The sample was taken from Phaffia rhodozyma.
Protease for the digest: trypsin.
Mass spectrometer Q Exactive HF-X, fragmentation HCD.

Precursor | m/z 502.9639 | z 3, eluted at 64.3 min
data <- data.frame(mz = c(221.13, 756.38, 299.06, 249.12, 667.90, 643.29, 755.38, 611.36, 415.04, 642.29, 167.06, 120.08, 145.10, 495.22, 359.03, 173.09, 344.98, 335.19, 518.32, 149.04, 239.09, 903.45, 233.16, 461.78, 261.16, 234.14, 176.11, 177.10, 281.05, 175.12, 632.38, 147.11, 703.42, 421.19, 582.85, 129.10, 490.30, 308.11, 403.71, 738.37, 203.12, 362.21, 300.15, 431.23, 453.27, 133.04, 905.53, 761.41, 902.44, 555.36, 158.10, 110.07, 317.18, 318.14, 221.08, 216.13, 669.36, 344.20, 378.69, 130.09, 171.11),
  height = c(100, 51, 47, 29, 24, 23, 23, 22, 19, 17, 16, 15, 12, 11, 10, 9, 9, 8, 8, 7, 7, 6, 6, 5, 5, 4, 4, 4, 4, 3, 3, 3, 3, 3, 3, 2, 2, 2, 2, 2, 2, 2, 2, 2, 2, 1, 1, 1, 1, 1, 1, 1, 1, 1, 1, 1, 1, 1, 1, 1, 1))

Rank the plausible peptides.
TALGELPNRPAVLR
Chance of being right: 99%
Other possibilities: n/a

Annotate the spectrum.
  175.12 y1 +R
  555.36 y5
  461.78 y8 2+ +PNR
  518.32 y9 2+ +L
  582.85 y10 2+ +E
  611.36 y11 2+ +G
  667.90 y12 2+ +L
  703.42 y13 2+ +A
  173.09 b2 +TA
  905.53 y8-NH3
  453.27 y8-NH3 2+
  145.10 a2
Another precursor seems to contribute: TFLFC[Carbamidomethyl]TSK, charge 2, m/z 502.25; its peaks: y1 147.11, y2 234.14, b2 249.12, y3 335.19, b3 362.21, y4 495.22, y5 642.29, y6 755.38, y7 902.44